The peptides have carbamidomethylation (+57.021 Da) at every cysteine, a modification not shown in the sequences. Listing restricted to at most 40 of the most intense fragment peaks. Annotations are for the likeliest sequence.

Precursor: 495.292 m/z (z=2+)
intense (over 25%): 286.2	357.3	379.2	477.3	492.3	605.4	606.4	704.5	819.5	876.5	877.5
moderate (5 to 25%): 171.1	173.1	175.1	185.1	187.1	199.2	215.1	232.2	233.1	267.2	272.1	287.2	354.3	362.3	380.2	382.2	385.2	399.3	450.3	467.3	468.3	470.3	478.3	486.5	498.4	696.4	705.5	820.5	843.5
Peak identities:
  175.1 y1
  232.2 y2
  379.2 y3
  492.3 y4
  605.4 y5
  704.5 y6
  819.5 y7
  876.5 y8
  171.1 b2
  286.2 b3
  385.2 b4
  498.4 b5
  215.1 y2-NH3
  362.3 y3-NH3
  470.3 a5
  486.5 p-H2O²⁺
  380.2 y3 13C
  606.4 y5 13C
  705.5 y6 13C
  820.5 y7 13C
  877.5 y8 13C
Candidates:
1. LGDVILFGR	confident, 99%
Mods: none; Formula: C46H76N12O12; Calculated mass: 988.5706 Da; Matched intensity: 74%; Bond coverage: 8 of 8; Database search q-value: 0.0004; Observed mass: 988.569 Da; Stretches of unproven order: none

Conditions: Proteolysis: trypsin. Acquisition: HCD on Orbitrap Fusion Lumos. Fragment m/z values are accurate only to about 0.5.